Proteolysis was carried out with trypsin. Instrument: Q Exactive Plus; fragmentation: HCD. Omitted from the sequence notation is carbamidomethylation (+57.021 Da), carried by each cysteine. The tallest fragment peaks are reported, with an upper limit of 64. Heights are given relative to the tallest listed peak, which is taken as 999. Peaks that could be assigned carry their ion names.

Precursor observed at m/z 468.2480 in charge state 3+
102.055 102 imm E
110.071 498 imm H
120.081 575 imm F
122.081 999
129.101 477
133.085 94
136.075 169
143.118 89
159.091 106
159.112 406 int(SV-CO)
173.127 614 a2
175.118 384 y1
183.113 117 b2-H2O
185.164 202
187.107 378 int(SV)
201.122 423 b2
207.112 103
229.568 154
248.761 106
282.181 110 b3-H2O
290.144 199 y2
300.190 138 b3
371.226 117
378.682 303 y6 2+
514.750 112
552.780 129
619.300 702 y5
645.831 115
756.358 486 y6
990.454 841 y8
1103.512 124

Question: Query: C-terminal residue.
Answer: Residue: arginine (R).

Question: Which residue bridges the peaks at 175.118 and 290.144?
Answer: Gap 115.026: aspartate (D), residue mass 115.027.

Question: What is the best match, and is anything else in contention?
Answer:
* LSVISFHSLEDR (confidence 99%)

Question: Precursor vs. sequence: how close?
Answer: Computed m/z 468.2490, giving -2.2 ppm error.

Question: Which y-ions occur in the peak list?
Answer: y1, y2, y5, y6 and y8.

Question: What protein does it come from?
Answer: Ribosomal RNA small subunit methyltransferase H (rsmH, Q9KPF9), residues 240 to 251.

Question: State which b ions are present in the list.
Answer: b2 and b3.